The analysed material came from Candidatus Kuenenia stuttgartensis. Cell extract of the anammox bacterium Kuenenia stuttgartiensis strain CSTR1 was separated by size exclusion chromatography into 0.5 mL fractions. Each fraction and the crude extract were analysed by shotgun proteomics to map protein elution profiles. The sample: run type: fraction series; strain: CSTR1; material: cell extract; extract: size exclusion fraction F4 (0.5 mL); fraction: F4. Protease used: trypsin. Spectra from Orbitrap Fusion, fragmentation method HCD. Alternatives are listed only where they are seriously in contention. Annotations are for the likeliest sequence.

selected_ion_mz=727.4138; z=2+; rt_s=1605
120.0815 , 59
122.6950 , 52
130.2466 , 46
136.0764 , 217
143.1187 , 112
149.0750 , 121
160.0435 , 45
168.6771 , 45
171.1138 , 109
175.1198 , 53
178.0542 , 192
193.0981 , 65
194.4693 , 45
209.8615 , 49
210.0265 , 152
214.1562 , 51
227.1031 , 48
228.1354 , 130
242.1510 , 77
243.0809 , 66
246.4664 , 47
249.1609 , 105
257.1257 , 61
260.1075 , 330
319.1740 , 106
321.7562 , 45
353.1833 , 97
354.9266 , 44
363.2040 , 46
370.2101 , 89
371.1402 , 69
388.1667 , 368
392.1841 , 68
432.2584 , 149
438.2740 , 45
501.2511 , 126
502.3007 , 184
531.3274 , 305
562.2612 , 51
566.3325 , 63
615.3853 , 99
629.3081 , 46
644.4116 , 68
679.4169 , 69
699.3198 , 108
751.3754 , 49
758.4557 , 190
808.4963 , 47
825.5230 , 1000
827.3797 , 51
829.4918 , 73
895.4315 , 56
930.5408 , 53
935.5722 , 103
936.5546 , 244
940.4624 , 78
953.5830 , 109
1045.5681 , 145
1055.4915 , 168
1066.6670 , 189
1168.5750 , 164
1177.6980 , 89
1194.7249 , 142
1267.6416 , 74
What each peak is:
- y(4), 502.3007
- y(5), 615.3853
- y(7), 825.5230
- y(8), 953.5830
- y(9), 1066.6670
- y(10), 1194.7249
- b(2), 260.1075
- b(3), 388.1667
- b(4), 501.2511
- b(5), 629.3081
- y(7)-NH3, 808.4963
- y(8)-NH3, 936.5546
- y(10)-NH3, 1177.6980
- b(2)-NH3, 243.0809
- b(3)-NH3, 371.1402
- internal QL-CO, 214.1562
- internal IN, 228.1354
- internal QL, 242.1510
- internal QQ, 257.1257
- internal QQL, 370.2101
- internal PLIN, 438.2740
- internal PLINQ, 566.3325
- internal PLINQL, 679.4169
Candidate peptides: {"MQQLQPLINQLK": 0.99}
PTMs: none; Molecular formula: C64H112N18O18S; Calculated monoisotopic mass: 1452.8123 Da; Mass error: +0.5 ppm; Intensity explained: 49%; Cleavages seen: 6 of 11; Protein match: Membrane protein insertase YidC (YidC, Q1PZG1); Location: 387-398; Protein's organism: Kuenenia stuttgartiensis; Precursor neutral mass: 1452.813 Da; Order taken from the database: M1-Q2, P6-L7, N9-K12